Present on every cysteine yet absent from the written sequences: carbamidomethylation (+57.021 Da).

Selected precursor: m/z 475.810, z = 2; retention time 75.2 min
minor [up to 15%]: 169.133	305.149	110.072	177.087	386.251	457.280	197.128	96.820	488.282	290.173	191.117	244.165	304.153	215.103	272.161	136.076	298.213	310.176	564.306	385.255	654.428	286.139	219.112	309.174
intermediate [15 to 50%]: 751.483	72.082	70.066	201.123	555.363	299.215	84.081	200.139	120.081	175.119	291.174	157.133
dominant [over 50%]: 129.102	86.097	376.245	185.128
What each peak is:
mz,ion
70.066,Imm-P
72.082,Imm-V
84.081,Imm-K-NH3
86.097,Imm-L/I
175.119,y1
200.139,b2
376.245,y7++
385.255,y3
555.363,y5
654.428,y6
751.483,y7
Likeliest peptide: AKPVGLPLR
Probability: 99%
Could also be: -
Bond coverage: 5 of 8; Observed mass: 949.605 Da

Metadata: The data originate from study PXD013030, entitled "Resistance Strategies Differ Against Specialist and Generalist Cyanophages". Sample conditions: organism: Synechococcus; treatment: uninfected. Digest: trypsin. Acquisition details: instrument Q Exactive, fragmentation HCD.